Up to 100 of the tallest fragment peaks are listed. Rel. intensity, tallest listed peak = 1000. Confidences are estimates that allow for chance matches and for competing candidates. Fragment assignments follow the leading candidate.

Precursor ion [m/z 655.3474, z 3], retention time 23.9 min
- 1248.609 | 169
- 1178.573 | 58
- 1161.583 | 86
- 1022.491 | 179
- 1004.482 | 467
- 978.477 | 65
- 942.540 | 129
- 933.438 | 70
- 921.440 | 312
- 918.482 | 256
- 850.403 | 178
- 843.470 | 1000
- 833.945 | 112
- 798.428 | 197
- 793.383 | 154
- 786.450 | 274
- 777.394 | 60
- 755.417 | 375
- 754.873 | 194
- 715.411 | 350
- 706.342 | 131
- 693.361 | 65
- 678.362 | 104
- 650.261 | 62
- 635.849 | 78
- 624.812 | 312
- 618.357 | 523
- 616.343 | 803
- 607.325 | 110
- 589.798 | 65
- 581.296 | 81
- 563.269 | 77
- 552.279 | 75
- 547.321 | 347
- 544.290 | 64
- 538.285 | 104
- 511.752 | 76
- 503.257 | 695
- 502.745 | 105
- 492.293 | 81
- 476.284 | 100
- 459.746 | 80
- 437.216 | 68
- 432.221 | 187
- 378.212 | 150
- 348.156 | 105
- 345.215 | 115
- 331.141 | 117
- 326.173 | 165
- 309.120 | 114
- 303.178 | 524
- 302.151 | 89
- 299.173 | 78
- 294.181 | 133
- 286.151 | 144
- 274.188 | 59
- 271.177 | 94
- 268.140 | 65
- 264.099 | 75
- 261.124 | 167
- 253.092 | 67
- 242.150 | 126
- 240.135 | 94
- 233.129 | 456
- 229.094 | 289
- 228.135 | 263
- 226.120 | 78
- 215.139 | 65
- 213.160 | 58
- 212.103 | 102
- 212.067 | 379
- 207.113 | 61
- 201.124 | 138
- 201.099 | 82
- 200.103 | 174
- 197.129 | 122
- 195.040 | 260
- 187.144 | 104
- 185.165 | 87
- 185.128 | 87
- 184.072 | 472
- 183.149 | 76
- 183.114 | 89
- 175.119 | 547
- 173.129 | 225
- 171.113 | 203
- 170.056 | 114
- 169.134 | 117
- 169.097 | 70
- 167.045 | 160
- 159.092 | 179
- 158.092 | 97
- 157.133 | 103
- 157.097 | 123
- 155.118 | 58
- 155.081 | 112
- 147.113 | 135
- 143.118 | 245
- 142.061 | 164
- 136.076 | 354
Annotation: y8 at 843.47 | y5 at 616.34 | y4 at 503.26 | y1 at 175.12 | y2 at 303.18 | b11-H2O at 1004.48 | y6 at 715.41 | b10 at 921.44 | y7 at 786.45 | VGA internal at 228.14 | a2 at 143.12 | TV-CO internal at 173.13 | b2 at 171.11 | y3 at 432.22 | b11 at 1022.49 | b9 at 850.40 | b8 at 793.38 | y2-NH3 at 286.15 | TV internal at 201.12 | y9 at 942.54 | b3 at 242.15 | VG internal at 157.10 | b6 at 607.33 | b11-H2O²⁺ at 502.75 | b7 at 678.36 | AL-CO internal at 157.13 | y1-NH3 at 158.09 | TV-H2O internal at 183.11 | VL-CO internal at 185.17 | AL internal at 185.13 | b5 at 492.29 | b11²⁺ at 511.75 | b12-H2O²⁺ at 552.28 | ALHD internal at 437.22 | HD internal at 253.09 | b13²⁺ at 589.80 | VL internal at 213.16 | b13 at 1178.57
Top hit: AVALHDADGATVGAVLAEQR - 99%
Mods: none; Molecular formula: C83H138N26O29; Monoisotopic mass: 1963.0123 Da; Matched intensity: 48%; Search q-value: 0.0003; Observed mass: 1963.020 Da; Order not fixed by the main ion series: A1-V2, L4-H5

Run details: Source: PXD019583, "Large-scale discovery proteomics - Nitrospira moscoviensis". The sample derives from Nitrospira moscoviensis. Experimental condition: strain: M-1; genome: NZ_CP011801.1; material: cells; medium: NOB mineral salts medium with nitrite; setting: membrane bioreactor, steady state; extract: membrane protein fraction (DDM solubilised). The protease used was trypsin. The experiment used Q Exactive as its mass spectrometer.